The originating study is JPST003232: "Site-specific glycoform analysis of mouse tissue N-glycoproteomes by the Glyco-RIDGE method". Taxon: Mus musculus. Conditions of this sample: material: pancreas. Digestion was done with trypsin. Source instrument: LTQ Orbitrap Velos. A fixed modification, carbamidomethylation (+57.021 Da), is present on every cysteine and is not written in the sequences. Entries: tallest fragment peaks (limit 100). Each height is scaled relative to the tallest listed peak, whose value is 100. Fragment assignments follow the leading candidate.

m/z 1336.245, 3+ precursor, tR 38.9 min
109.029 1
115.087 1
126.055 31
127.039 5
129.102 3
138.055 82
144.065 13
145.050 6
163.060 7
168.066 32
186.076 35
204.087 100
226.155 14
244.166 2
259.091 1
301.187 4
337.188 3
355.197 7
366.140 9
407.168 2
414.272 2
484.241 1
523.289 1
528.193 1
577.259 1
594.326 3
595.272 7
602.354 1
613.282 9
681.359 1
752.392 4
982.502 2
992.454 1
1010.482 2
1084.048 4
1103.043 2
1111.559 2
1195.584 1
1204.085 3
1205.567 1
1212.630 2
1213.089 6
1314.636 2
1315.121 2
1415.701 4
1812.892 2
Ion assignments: 244.166 [y2 +PK]; 301.187 [y3 +G]; 414.272 [y4 +L]; 602.354 [y6 +ST]; 1212.630 [y12]; 982.502 [y20++]; 259.091 [b2 +EE]; 484.241 [b4 +PK]; 613.282 [b5 +E]; 1010.482 [b10]; 129.102 [y1-H2O]; 226.155 [y2-H2O]; 1195.584 [y12-NH3]; 595.272 [b5-H2O]; 138.055 [HexNAc fragment]; 144.065 [HexNAc fragment]; 168.066 [HexNAc-2H2O]; 186.076 [HexNAc-H2O]; 204.087 [HexNAc]; 366.140 [HexHexNAc]; 528.193 [Hex2HexNAc]; 1111.559 [Y0++]; 1213.089 [Y1++]; 1314.636 [Y2++]; 337.188 [EPK-H2O internal]; 355.197 [EPK internal]; 523.289 [PKEPA internal]; 594.326 [PKEPAA internal]
Best hit: EEPKEPAASAPEAQAN[Glycan:HexNAc4Hex6]STLGPK
Confidence: good, 90%
Calculated mass: 4005.7207 Da; Bonds covered: 8 of 21; Protein match: Protein disulfide-isomerase A2 (Pdia2, D3Z6P0); Organism: Mus musculus; Observed mass: 4005.713 Da; Stretches of unproven order: P3-K4, P6-A10, P11-N16, S17-T18, P21-K22